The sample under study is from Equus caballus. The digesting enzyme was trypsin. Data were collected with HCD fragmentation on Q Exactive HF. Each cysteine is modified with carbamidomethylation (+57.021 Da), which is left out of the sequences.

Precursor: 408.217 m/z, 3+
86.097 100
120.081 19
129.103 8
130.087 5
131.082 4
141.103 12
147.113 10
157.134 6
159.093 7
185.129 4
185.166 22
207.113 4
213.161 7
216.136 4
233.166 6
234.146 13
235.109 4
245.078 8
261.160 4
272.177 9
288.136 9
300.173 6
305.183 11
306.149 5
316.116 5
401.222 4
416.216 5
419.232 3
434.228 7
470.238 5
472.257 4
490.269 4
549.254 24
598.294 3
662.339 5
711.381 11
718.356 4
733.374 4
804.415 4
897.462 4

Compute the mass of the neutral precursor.
First m/z − 1.00728, then × 3: 1221.629 Da.

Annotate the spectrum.
147.113 y1 +K | 234.146 y2 +S | 305.183 y3 +A | 434.228 y4 +E | 549.254 y5 +D | 662.339 y6 +I | 733.374 y7 +A | 804.415 y8 +A | 306.149 b3 +ASF | 419.232 b4 +L | 490.269 b5 +A | 129.103 y1-H2O | 130.087 y1-NH3 | 216.136 y2-H2O | 416.216 y4-H2O | 288.136 b3-H2O | 401.222 b4-H2O | 472.257 b5-H2O | 131.082 a2 | 157.134 int(LA-CO) | 185.129 int(LA) | 207.113 int(SF-CO) | 233.166 int(FL-CO) | 235.109 int(SF) | 245.078 int(DE) | 261.160 int(FL) | 316.116 int(DEA) | 86.097 immonium L/I | 120.081 immonium F

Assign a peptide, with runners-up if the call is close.
ASFLAAIDEASK
Certainty: confident